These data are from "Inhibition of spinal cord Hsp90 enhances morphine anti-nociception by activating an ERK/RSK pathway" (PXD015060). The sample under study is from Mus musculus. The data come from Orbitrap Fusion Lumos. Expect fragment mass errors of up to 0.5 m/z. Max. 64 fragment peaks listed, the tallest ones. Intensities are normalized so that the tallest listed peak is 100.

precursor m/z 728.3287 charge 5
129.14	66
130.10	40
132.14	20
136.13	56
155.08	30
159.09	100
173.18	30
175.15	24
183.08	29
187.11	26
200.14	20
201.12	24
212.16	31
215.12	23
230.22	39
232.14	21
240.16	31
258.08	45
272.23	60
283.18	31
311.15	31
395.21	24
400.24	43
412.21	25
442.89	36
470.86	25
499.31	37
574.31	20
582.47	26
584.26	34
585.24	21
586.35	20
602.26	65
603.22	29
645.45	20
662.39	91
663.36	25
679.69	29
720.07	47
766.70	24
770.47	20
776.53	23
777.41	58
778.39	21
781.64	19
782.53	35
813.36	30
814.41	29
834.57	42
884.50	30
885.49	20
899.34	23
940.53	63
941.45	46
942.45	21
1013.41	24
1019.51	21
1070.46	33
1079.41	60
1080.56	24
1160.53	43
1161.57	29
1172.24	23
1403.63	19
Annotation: nothing assigned
Plausible peptides: no peptide assigned